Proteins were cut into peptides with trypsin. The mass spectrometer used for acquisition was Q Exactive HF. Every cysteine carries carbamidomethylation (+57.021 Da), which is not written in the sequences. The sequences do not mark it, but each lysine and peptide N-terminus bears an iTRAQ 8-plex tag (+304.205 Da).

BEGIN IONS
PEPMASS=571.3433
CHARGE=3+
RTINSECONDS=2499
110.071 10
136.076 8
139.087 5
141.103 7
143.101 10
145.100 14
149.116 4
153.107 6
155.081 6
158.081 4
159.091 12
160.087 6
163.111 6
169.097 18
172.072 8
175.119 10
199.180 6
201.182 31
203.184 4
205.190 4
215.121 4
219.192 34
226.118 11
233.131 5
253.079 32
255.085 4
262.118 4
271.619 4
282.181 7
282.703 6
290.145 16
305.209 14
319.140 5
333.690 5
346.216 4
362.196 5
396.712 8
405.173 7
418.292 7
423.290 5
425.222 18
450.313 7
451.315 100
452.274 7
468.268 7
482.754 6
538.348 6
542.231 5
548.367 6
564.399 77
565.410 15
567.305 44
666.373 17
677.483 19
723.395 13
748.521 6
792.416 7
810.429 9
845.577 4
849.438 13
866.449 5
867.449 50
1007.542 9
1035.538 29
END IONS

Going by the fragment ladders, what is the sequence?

Precursor record: m/z 571.3433 | charge 3+ | neutral mass 1711.008 Da.

Beginning at water plus a proton (19.018), read the y ions from the C-terminus:
y1 451.315: +432.297 = K(+304.21)
y2 564.399: +113.084 = L/I
y3 677.483: +113.084 = L/I
y4 748.521: +71.038 = A
y5 845.577: +97.056 = P
From the final y ion to the full peptide (MH+): 866.44 = a gap (residues unknown)

Take a proton (1.007) as the start and read the b series from the N-terminus:
b1 452.274: +451.267 = F with the terminal +304.21
b2 567.305: +115.031 = D
b3 666.373: +99.068 = V
b4 723.395: +57.022 = G
b5 810.429: +87.034 = S
b6 867.449: +57.020 = G
b8 1035.538: +168.089 = perhaps A + P (order unknown)
Delta (MH+ - H2O - last b): 658.47 = a gap (residues unknown)

The matched peptide reads FDVGSGPAIIK and has a calculated mass of 1711.013 Da. The masses do not tell L from I, so that choice is not read from the ladders.

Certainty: 0.99
Explained peaks: 141.103: int(PA-CO), 155.081: int(GP), 169.097: int(PA), 226.118: int(GPA), 282.181: int(PAI), 282.703: y2(2+), 305.209: intact tag, 423.290: y5(2+), 451.315: y1, 452.274: b1, 564.399: y2, 567.305: b2, 666.373: b3, 677.483: y3, 723.395: b4, 748.521: y4, 792.416: b5-H2O, 810.429: b5, 845.577: y5, 849.438: b6-H2O, 867.449: b6, 1007.542: a8, 1035.538: b8